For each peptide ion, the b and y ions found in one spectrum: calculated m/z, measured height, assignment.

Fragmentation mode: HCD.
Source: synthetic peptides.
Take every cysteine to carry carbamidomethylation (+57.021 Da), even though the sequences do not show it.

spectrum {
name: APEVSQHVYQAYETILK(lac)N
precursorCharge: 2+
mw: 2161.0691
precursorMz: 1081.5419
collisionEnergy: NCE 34
  Ion m/z Rel. Int.     label
  169.097        13        b2
  298.140        17        b3
  333.177       100        y2
  397.208         6        b4
  446.261        16        y3
  570.278        47    b10 2+
  605.796        30    b11 2+
  612.299         6        b6
  687.328         7    b12 2+
  749.358        34        b7
  751.849         7    b13 2+
  802.373         9    b14 2+
  848.426        61        b8
 1011.489        38        b9
 1139.548        56       b10
 1210.585        66       b11
 1373.648        20       b12
 1502.691        13       b13
 1603.739        15       b14
 1716.823         8       b15
 1829.907         8       b16
}

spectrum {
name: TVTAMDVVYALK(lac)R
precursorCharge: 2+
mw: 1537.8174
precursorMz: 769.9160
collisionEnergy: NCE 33
  Ion m/z Rel. Int.     label
  175.119        20        y1
  201.123        53        b2
  302.171        23        b3
  373.208        10        b4
  375.235        13        y2
  488.319        17        y3
  504.249         2        b5
  559.356        33        y4
  619.276         7        b6
  718.344         3        b7
  722.420        89        y5
  821.488        94        y6
  920.556        60        y7
 1035.583       100        y8
 1166.624        80        y9
 1237.661        49       y10
 1338.709        86       y11
}

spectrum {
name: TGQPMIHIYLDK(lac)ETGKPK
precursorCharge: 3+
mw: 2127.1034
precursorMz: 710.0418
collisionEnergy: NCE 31
  Ion m/z Rel. Int.     label
  147.113        30        y1
  159.076        70        b2
  244.166        87        y2
  287.135        49        b3
  372.261         7        y3
  383.189         6     b7 2+
  384.188         1        b4
  429.282         8        y4
  430.248        14     y7 2+
  487.761         1     y8 2+
  515.228         5        b5
  530.330        19        y5
  628.312         4        b6
  659.372         8        y6
  682.377         3    y11 2+
  750.906        51    y12 2+
  765.371         3        b7
  807.448        21    y13 2+
  859.488        18        y7
  872.969        18    y14 2+
  878.455        11        b8
  921.495       100    y15 2+
  974.515        22        y8
  991.506        11    b17 2+
 1014.035         2    y17 2+
 1041.519         5        b9
 1087.599        28        y9
 1250.663        28       y10
 1269.630         1       b11
 1363.747        22       y11
 1500.806        16       y12
 1613.890         1       y13
 1744.930         1       y14
}

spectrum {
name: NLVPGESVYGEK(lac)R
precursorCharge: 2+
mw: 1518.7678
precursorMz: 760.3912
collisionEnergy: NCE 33
  Ion m/z Rel. Int.     label
  175.119         9        y1
  228.134        34        b2
  327.203        25        b3
  375.235         7        y2
  412.219         1     y6 2+
  504.278         1        y3
  561.299         6        y4
  597.293        13    y10 2+
  646.828         1    y11 2+
  697.352         1        b7
  724.362        13        y5
  823.431         4        y6
  910.463        11        y7
 1039.505         4        y8
 1096.527         9        y9
 1193.580       100       y10
 1292.648         4       y11
}

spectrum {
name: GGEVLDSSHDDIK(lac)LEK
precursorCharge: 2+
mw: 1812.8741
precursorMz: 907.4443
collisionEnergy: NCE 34
  Ion m/z Rel. Int.     label
  115.050        18        b2
  147.113        33        y1
  244.093       100        b3
  276.155        22        y2
  343.161        37        b4
  389.239        24        y3
  456.245        10        b5
  535.280         9     y8 2+
  589.356        28        y4
  622.312         8    y10 2+
  679.825        15    y11 2+
  702.440        20        y5
  736.367        17    y12 2+
  785.902        11    y13 2+
  817.467        15        y6
  932.494        14        y7
  997.422         7       b10
 1069.552        21        y8
 1112.449        17       b11
 1156.584        12        y9
 1225.533        20       b12
 1243.616        27       y10
 1358.643        32       y11
 1425.649        14       b13
 1471.728        19       y12
 1538.733         7       b14
 1667.776         5       b15
}

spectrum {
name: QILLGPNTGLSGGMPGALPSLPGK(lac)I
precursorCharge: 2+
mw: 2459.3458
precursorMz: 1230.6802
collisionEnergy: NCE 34
  Ion m/z Rel. Int.     label
  242.150         4        b2
  332.218        19        y2
  355.234         3        b3
  389.239         6        y3
  468.318         1        b4
  486.292       100        y4
  599.376         9        y5
  736.435         1        b7
  783.461        18        y7
  837.483         1        b8
  894.504         1        b9
  896.545         3        y8
 1007.588         2       b10
 1121.656         4       y11
 1208.663         2       b13
 1339.704         5       b14
 1564.815         1       b17
}

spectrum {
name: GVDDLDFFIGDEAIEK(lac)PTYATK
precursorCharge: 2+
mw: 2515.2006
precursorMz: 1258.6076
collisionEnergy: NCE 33
  Ion m/z Rel. Int.     label
  147.113         5        y1
  157.097        11        b2
  248.160         6        y2
  272.124         6        b3
  319.198        11        y3
  387.151        11        b4
  482.261         8        y4
  500.235         5        b5
  583.309         3        y5
  615.262        10        b6
  680.361       100        y6
  762.330        10        b7
  880.477        22        y7
  909.399         6        b8
 1009.520        14        y8
 1022.483         2        b9
 1122.604         9        y9
 1193.641         9       y10
 1322.684         5       y11
 1437.711         4       y12
 1494.732        26       y13
 1607.816        11       y14
 1754.885         4       y15
}